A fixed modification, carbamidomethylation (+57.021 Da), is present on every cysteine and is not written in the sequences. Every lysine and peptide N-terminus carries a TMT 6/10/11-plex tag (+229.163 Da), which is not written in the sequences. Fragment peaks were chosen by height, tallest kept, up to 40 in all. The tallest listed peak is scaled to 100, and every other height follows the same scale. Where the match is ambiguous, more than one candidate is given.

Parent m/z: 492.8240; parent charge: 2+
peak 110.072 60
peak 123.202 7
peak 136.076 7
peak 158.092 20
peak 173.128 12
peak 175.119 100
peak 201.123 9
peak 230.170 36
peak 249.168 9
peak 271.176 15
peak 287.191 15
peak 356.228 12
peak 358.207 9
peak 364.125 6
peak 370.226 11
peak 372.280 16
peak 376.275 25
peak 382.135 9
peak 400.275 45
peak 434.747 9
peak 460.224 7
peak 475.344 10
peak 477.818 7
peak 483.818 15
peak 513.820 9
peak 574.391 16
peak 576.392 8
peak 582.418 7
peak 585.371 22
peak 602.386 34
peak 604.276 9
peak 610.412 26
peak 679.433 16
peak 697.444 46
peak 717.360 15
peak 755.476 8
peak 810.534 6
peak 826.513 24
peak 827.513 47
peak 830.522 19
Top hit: GLPLSIR (0.50); else GLPLSLR (0.50)
The sequence fits with Ile and with Leu.
Peak labels (top candidate): y1-NH3 158.092 | int(LS-CO) 173.128 | y1 175.119 | int(LS) 201.123 | intact tag 230.170 | y2-NH3 271.176 | b1 287.191 | y3-NH3 358.207 | a2 372.280 | b2 400.275 | parent-H2O++ 483.818 | a4 582.418 | y5 585.371 | b4 610.412 | b5-H2O 679.433 | b5 697.444 | b6 810.534

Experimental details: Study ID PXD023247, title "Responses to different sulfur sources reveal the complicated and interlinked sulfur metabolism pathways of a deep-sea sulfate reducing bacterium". The sample was sourced from Oceanidesulfovibrio marinus. Sample details: run type: fraction series; strain: CS1; material: cells. The peptides come from proteins digested with trypsin. MS/MS on Q Exactive Plus, fragmentation by HCD.